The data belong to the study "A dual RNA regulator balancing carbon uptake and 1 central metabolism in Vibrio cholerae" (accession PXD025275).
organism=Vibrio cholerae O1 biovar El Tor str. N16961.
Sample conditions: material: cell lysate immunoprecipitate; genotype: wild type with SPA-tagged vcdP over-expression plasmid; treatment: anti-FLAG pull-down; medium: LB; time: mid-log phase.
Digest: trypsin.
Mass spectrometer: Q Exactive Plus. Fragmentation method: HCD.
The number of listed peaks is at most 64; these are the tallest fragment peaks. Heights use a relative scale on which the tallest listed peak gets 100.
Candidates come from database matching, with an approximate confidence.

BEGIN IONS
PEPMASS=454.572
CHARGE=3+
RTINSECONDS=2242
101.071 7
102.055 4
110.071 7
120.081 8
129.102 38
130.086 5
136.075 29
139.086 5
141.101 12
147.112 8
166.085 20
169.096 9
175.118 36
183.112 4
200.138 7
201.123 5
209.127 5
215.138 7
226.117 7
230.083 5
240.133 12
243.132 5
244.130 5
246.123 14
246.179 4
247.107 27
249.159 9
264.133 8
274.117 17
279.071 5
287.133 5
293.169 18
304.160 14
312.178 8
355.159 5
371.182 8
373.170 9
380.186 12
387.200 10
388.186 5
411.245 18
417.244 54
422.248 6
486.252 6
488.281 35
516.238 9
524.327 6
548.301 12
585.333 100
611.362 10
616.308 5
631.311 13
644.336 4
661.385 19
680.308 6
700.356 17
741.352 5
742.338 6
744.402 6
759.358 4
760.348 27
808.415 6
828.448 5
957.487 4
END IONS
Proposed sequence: QYIEKDPALER (0.99)
Elemental formula: C60H96N16O20
Intensity explained: 60%
Protein: Chaperone protein ClpB (clpB, Q9KU18)
Species: Vibrio cholerae
Residues the ladder does not order: Q1-I3
Fragment assignments:
175.118: y1
304.160: y2
417.244: y3
209.127: y3(2+)
488.281: y4
585.333: y5
293.169: y5(2+)
700.356: y6
828.448: y7
957.487: y8
287.133: y2-17
274.117: b2-18
387.200: b3-18
388.186: b3-17
516.238: b4-18
644.336: b5-18
759.358: b6-18
760.348: b6-17
380.186: b6-18(2+)
101.071: a1
264.133: a2
141.101: int(PA-28)
169.096: int(PA)
215.138: int(IE-28)
243.132: int(IE)
244.130: int(KD)
355.159: int(EKD-18)
373.170: int(EKD)
486.252: int(IEKD)
102.055: E immonium
136.075: Y immonium